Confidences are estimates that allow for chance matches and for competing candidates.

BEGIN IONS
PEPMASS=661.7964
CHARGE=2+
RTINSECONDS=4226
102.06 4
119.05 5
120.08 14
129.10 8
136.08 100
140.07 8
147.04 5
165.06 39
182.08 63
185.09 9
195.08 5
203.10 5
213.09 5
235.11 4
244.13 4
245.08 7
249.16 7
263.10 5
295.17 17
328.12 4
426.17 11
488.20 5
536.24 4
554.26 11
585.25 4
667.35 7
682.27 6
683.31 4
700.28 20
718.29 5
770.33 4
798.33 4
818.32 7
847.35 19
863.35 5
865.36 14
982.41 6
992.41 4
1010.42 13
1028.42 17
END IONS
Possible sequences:
#1 ETDEKDFYLY, probability 0.90
PTMs: none; Molecular formula: C61H83N11O22; Error: +5.2 ppm; Share of listed intensity explained: 72%; Bond coverage: 4 of 9; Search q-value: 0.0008; Protein: ATP-dependent RNA helicase DDX24 (DDX24, Q9GZR7); Protein positions: 571-580; Precursor neutral mass: 1321.578 Da; Residues the ladder does not order: E1-D6
Peak assignments: immonium Y (136.08) | y1 (182.08) | b6-H2O (700.28) | b7-H2O (847.35) | b8 (1028.42) | y2 (295.17) | immonium F (120.08) | b7 (865.36) | b8-H2O (1010.42) | KDFY internal (554.26) | DFY internal (426.17) | DE internal (245.08) | a2 (203.10) | b6 (718.29) | b2-H2O (213.09) | DEKD internal (488.20) | DF internal (263.10) | b3-H2O (328.12) | b5-H2O (585.25) | a1 (102.06) | DF-CO internal (235.11) | KD internal (244.13)

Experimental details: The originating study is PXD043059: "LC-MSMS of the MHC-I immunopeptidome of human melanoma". The sample analysed here came from Homo sapiens. Experimental condition: extract: MHC class I immunoprecipitated peptides. The peptides went into the measurement without being digested by a protease. Instrument: orbitrap.